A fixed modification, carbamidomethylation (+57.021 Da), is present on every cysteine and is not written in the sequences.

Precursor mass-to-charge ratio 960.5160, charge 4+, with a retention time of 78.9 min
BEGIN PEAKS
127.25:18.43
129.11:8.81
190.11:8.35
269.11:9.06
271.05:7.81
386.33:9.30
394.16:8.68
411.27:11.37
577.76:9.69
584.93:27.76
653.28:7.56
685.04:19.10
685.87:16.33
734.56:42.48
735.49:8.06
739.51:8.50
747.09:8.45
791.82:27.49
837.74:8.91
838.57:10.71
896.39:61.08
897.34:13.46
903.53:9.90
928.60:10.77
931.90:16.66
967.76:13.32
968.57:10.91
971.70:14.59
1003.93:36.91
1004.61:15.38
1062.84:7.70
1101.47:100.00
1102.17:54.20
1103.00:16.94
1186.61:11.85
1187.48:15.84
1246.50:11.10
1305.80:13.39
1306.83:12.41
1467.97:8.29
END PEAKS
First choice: LSPGDKVIAGESVDVK[Carbamyl]PGNAAPIGSMPVGTIVHNVELK
Est. probability: 0.30
Also possible: [Carbamyl]-LSPGDKVIAGESVDVKPGNAAPIGSMPVGTIVHNVELK [0.10]
Same sequence; the site is what is uncertain.
Observed mass: 3838.035 Da
Fragment annotation under the best match: 129.11 = y1-H2O, 577.76 = b12 2+, 653.28 = y12 2+, 685.04 = b14 2+, 734.56 = b15 2+ or y22 3+, 739.51 = y6, 791.82 = y23 3+, 838.57 = y7, 931.90 = y18 2+, 1101.47 = y22 2+, 1186.61 = y23 2+, 1305.80 = y12, 1306.83 = y12 isotope, 1467.97 = b15

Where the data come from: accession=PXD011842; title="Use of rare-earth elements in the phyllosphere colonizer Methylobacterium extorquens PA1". In terms of species, the sample is from Methylorubrum extorquens PA1. Experimental condition: strain: PA1; material: bacterial cells. The peptides come from proteins digested with trypsin. Recorded with HCD fragmentation (instrument: Orbitrap Fusion). Low-resolution MS/MS; allow 0.5 m/z on fragment masses.